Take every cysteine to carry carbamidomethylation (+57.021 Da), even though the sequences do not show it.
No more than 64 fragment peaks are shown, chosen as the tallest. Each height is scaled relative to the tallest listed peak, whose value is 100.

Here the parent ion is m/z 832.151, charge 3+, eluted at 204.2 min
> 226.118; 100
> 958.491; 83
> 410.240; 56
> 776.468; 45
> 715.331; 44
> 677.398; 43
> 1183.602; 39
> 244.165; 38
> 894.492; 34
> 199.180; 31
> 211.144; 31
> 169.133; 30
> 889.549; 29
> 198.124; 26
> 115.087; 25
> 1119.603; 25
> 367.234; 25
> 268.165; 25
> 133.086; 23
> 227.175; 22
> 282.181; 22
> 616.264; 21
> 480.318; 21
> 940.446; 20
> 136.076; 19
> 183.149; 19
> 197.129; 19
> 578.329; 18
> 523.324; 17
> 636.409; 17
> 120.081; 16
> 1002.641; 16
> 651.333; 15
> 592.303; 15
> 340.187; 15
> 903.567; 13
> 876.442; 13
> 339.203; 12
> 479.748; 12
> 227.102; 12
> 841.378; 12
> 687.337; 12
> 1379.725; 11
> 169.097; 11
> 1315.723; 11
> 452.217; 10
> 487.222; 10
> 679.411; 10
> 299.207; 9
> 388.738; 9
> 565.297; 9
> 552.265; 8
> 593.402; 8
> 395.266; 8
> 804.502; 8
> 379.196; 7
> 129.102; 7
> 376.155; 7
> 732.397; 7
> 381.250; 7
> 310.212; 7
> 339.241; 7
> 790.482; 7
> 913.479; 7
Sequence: ILPLAQPAVVLPVPQPEIM[Oxidation]EVPK
Probability correct: 90%
PTMs: oxidation on M19; Calculated monoisotopic mass: 2493.4281 Da; Share of listed intensity explained: 52%; Cleavages seen: 10 of 22; Organism: Homo sapiens; Residues the ladder does not order: P3-Q6, P7-A8, P12-V13, P14-Q15, P16-E17, I18-V21, P22-K23
Peaks accounted for: y1-H2O at 129.102, a2 at 199.180, b2 at 227.175, y2 at 244.165, int. PAV at 268.165, int. PLA at 282.181, int. VLP at 310.212, int. PEI at 340.187, int. PAVV at 367.234, int. M[Oxidation]EV at 376.155, int. LPLA at 395.266, int. PLAQ at 410.240, int. PQPE at 452.217, y8²⁺ at 479.748, int. PAVVL at 480.318, int. PEIM[Oxidation] at 487.222, int. PQPEI at 565.297, int. PLAQPA at 578.329, y10²⁺ at 592.303, int. PEIM[Oxidation]E at 616.264, b6 at 636.409, int. PEIM[Oxidation]EV at 715.331, y6 at 732.397, b8 at 804.502, y8-CH4SO at 894.492, b9 at 903.567, y8 at 958.491, b10 at 1002.641, y10-CH4SO at 1119.603, y10 at 1183.602, y12-CH4SO at 1315.723, y12 at 1379.725

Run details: Source species: Homo sapiens. Sample details: material: breast tumour tissue (FFPE) spiked with super-SILAC mix. The method of fragmentation was HCD.